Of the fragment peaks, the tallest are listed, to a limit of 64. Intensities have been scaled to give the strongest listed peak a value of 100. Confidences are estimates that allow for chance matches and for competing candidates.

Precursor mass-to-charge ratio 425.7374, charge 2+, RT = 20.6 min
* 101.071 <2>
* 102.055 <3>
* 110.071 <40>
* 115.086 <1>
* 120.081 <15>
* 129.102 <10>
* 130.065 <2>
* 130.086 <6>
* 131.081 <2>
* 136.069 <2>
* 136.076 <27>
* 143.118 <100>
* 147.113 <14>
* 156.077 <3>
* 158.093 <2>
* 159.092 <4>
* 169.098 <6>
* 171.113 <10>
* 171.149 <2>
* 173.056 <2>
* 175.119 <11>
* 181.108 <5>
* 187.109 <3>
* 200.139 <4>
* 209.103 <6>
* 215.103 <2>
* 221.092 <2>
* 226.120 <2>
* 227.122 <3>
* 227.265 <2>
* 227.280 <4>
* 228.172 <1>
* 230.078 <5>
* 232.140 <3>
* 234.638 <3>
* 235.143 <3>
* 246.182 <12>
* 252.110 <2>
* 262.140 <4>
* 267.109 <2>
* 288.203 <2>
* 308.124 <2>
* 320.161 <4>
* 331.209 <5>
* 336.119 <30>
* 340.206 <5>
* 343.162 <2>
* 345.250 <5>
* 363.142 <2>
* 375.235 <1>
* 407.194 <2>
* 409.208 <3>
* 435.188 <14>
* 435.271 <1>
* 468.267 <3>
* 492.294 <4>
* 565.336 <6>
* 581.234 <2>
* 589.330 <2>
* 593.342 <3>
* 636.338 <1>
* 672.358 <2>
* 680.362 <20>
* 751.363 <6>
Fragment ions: {"y1": 147.11, "y2": 246.18, "y3": 345.25, "y5": 565.34, "y6": 680.36, "b2": 171.11, "b4": 343.16, "y1-H2O": 129.10, "y1-NH3": 130.09, "y2-H2O": 228.17, "a2": 143.12, "int DG": 173.06, "int GY": 221.09, "int GYV": 320.16, "int DGY": 336.12, "int DGYV": 435.19, "imm. Y": 136.08}
Proposed peptides: {"GIDGYVVK": "99%"}
Modified residues: none
Intensity explained: 58%
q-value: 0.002

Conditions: Proteolytic enzyme: trypsin. MS/MS fragmentation: HCD.